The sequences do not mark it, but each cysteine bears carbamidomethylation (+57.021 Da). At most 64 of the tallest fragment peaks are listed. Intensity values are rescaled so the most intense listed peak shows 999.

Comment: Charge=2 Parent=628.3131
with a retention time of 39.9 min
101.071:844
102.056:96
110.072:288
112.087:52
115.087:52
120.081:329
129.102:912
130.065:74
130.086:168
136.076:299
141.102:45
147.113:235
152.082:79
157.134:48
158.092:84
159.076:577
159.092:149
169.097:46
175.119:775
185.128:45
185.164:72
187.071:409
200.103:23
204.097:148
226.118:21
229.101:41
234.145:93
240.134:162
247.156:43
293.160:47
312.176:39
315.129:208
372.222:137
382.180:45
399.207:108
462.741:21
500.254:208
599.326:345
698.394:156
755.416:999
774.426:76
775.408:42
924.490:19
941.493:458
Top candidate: DAQWGVVTSHR, probability 99%
Modified residues: none
Formula: C54H82N18O17
Explained intensity: 63%
Bond coverage: 9 of 10
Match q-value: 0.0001
Precursor neutral mass: 1254.612 Da
Interpreted peaks:
175.119 y1
312.176 y2
399.207 y3
500.254 y4
599.326 y5
698.394 y6
755.416 y7
941.493 y8
187.071 b2
315.129 b3
158.092 y1-NH3
382.180 y3-NH3
462.741 y8-NH3 2+
159.076 a2
200.103 AQ internal
101.071 imm(Q)
110.072 imm(H)
112.087 imm(R-NH3)
159.092 imm(W)

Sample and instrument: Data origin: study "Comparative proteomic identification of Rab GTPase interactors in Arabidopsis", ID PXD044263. The analysed material came from Arabidopsis thaliana. Sample details: strain: Col-0; material: roots; treatment: naphthyl acetic acid; dose: 5 µM; time: 3 days after treatment (17 days growth); medium: 0.3x Murashige and Skoog, 1% sucrose, liquid; extract: anti-GFP co-immunoprecipitation of crosslinked microsomes. The sample was digested using trypsin. Source instrument: Q Exactive.